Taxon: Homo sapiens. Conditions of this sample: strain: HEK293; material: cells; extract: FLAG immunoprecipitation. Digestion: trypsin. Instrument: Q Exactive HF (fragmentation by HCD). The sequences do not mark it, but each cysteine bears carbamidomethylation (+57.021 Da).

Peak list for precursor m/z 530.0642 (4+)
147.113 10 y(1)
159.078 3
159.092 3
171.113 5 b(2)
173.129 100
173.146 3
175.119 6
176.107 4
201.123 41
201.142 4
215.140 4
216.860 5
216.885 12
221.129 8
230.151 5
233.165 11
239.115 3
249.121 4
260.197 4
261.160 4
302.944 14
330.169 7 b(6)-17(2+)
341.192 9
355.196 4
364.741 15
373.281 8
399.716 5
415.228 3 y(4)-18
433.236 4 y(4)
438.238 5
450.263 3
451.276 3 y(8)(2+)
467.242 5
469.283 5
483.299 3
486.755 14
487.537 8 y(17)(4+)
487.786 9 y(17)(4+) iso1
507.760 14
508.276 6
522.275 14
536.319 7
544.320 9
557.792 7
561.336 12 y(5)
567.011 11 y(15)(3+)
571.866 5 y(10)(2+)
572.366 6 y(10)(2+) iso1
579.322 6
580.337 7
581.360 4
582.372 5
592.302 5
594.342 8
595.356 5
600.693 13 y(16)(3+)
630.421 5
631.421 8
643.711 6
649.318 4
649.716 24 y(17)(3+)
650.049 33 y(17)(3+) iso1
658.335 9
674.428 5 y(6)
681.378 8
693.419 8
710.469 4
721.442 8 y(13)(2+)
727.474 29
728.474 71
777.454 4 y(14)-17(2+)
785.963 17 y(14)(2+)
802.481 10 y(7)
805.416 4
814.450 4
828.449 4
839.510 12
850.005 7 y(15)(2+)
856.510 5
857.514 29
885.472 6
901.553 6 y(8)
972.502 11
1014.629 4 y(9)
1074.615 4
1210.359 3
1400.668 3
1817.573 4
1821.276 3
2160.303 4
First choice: GIFTKEDALKLVQLKQTGK
Conf.: 0.99
Formula: C96H165N25O28; Monoisotopic mass: 2116.2256 Da; Explained intensity: 25%; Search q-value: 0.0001; Protein: Pyruvate dehydrogenase protein X component, mitochondrial (PDHX, O00330); Residues: 209-227; Precursor neutral mass: 2116.228 Da; Residues the ladder does not order: G1-I2, D7-L9, Q16-G18
Likely co-fragmented peptide: FLKGQKDVSALFGGSAASGFHQQLR/5 at m/z 530.68, with y(1) 175.119, b(2) 261.160, y(4) 544.320, y(5) 681.378, y(6) 828.449, y(7) 885.472, y(8) 972.502